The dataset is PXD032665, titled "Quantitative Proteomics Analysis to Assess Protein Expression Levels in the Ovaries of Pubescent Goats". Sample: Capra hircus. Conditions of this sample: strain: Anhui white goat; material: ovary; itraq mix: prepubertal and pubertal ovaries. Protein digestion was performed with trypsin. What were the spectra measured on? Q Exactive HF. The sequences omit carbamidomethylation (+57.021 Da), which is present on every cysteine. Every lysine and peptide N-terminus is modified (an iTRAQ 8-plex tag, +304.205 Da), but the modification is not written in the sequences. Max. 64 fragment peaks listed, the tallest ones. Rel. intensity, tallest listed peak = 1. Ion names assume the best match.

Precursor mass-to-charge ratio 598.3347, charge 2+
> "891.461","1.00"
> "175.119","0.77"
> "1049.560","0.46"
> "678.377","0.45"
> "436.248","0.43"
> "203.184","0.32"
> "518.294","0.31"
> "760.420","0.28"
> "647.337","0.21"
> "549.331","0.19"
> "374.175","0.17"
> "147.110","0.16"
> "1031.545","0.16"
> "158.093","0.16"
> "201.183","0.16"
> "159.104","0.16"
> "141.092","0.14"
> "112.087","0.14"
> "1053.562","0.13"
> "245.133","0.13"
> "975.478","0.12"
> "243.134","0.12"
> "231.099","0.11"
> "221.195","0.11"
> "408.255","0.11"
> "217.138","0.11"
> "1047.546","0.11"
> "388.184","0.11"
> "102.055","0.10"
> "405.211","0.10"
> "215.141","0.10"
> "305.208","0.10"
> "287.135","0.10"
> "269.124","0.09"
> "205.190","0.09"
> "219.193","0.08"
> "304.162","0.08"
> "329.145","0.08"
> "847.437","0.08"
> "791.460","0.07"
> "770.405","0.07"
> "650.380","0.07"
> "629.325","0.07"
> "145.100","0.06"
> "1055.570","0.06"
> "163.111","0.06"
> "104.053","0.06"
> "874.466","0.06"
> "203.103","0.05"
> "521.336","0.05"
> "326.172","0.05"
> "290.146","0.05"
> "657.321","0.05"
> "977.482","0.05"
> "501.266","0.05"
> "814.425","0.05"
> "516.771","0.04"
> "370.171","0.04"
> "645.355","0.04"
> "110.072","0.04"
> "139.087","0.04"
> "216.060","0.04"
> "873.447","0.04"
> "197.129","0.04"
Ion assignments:
102.055: imm. E
104.053: imm. M
112.087: imm. R-NH3
158.093: y1-NH3
175.119: y1
287.135: y2-NH3
304.162: y2
388.184: y3-NH3
405.211: y3
408.255: a1
436.248: b1
501.266: y4-NH3
518.294: y4
521.336: a2
549.331: b2
629.325: y5-H2O
647.337: y5
650.380: a3
678.377: b3
760.420: y6
791.460: b4
Candidate: MLELTER - 99%
PTMs: only the fixed ones | Chemical formula: C44[13C]7H90N13[15N]O16S | Theoretical neutral mass: 1194.6585 Da | Precursor error: -3.1 ppm | Matched intensity: 43% | Bond coverage: 6 of 6 | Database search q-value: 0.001 | Observed mass: 1194.655 Da